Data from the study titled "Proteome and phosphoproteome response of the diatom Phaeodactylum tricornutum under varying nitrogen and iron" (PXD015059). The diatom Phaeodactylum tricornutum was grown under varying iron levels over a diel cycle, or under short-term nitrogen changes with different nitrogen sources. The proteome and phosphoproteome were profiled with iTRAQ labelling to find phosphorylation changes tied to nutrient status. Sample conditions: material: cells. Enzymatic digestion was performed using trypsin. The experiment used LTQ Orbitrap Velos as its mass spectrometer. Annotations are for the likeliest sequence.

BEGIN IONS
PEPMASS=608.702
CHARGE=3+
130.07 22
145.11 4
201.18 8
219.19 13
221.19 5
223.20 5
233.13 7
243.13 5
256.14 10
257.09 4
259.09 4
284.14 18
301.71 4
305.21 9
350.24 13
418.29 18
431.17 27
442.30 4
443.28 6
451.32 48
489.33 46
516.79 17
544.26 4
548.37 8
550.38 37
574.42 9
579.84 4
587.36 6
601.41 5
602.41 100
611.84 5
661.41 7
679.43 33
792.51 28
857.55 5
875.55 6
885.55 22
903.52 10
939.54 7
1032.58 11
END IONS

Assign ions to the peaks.
451.32 is y1 +K(itraq8); 550.38 is y2 +V; 679.43 is y3 +E; 792.51 is y4 +I; 939.54 is y5 +M(ox); 611.84 is y7^2 +PW; 418.29 is b1 +(itraq8)-L; 489.33 is b2 +A; 602.41 is b3 +L; 885.55 is b5 +PW; 1032.58 is b6 +M(ox); 661.41 is y3-H2O; 875.55 is y5-CH4SO; 579.84 is y7-CH4SO^2; 574.42 is a3; 857.55 is a5; 587.36 is prec-CH4SO^3; 243.13 is IE internal; 256.14 is PW-CO internal; 284.14 is PW internal; 431.17 is PWM(ox) internal; 544.26 is LPWM(ox) internal; 305.21 is intact tag

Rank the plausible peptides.
1. (itraq8)-LALPWM(ox)IEVK(itraq8) (confidence 0.99)

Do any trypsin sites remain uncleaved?
Count: 0.

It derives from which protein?
Uncharacterized protein (PTTT1_LOCUS30059, A0A8J9S7S2), residues 69 to 78.

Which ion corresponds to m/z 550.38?
m/z: 550.38 | Ion: y2 | Description: the last 2 residues (VK), charge 1+